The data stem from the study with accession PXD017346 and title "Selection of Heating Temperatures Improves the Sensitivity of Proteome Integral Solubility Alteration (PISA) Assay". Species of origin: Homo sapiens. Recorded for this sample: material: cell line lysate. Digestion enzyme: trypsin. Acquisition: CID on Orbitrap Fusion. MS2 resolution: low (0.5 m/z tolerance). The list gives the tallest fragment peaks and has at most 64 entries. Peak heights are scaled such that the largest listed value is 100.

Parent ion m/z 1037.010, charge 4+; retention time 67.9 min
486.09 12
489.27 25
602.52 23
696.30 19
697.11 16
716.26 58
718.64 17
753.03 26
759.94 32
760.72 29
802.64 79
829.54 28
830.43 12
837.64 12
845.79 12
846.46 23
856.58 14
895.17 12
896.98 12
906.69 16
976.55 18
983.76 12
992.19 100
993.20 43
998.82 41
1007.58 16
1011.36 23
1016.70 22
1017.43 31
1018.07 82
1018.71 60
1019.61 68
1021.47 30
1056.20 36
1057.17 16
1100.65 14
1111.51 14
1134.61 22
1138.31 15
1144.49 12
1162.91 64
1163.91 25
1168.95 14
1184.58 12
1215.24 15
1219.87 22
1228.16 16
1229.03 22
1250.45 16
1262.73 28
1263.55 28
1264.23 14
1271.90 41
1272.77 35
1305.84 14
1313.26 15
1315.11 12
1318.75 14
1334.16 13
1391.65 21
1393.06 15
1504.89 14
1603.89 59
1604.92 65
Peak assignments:
489.27 y4
602.52 y5
716.26 y6
759.94 y14 2+
802.64 b12 2+
829.54 y7
830.43 y7 isotope
856.58 b6
976.55 y8
992.19 y18 2+
1018.07 b16 2+
1019.61 b7
1056.20 y19 2+
1134.61 y10
1162.91 y21 2+
1228.16 y22 2+
1262.73 b9
1263.55 b9 isotope
1271.90 y23 2+
1391.65 b10
1504.89 b11
1603.89 b12
1604.92 b12 isotope
ID: (tmt)-ESPLSLYNEELVSMNVQGDYEPTDATGFININSLR
Confidence in the match: 99%
Other candidates: none
Molecular formula: C178[13C]4H283N44[15N]O63S
Source protein: Argininosuccinate synthase (ASS1, P00966)
Species: Homo sapiens